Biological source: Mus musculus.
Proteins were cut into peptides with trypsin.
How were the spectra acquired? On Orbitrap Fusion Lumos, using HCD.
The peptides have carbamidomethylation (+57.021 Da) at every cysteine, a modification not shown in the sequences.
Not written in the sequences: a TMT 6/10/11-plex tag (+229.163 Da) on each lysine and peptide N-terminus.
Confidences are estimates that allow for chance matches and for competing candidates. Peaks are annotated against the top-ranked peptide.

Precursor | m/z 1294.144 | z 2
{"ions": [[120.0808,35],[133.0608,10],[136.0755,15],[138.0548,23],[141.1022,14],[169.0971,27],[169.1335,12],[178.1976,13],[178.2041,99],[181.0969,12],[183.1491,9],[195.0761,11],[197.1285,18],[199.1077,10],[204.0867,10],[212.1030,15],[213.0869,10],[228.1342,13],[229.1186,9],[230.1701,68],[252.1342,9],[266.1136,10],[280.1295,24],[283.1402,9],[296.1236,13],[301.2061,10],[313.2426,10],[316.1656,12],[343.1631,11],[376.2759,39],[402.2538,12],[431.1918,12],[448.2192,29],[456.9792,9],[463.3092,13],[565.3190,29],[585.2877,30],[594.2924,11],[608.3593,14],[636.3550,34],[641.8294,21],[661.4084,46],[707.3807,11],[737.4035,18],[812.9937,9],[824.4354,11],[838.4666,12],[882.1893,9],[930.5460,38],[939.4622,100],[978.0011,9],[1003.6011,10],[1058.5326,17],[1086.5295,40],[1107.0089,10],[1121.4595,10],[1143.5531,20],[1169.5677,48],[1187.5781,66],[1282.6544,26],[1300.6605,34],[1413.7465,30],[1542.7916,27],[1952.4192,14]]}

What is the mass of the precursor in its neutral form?
2586.273 Da, calculated as (m/z − 1.00728) × 2.

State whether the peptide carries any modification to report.
Modifications to report: none.

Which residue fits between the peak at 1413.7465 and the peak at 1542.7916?
The peaks are 129.0451 apart, matching glutamate (E) with residue mass 129.0426.

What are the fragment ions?
y1 +N: 133.0608
y2 +F: 280.1295
y4 +PA: 448.2192
b1 +A: 301.2061
b2 +T: 402.2538
b3 +Y: 565.3190
b4 +A: 636.3550
b5 +T: 737.4035
b6 +S: 824.4354
b7 +D: 939.4622
b8 +F: 1086.5295
b9 +T: 1187.5781
b10 +L: 1300.6605
b11 +L: 1413.7465
b12 +E: 1542.7916
y4-NH3: 431.1918
b9-H2O: 1169.5677
b10-H2O: 1282.6544
a4: 608.3593
a8: 1058.5326
int PA-CO: 141.1022
int PA: 169.0971
int NP: 212.1030
int LN: 228.1342
int ANP: 283.1402
int PAF: 316.1656
imm. F: 120.0808
imm. Y: 136.0755
cleaved tag: 230.1701

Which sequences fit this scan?
ATYATSDFTLLELNNAANPAFN
Probability correct: 0.99
Alternatives: none found

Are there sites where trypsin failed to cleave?
Missed cleavages: none.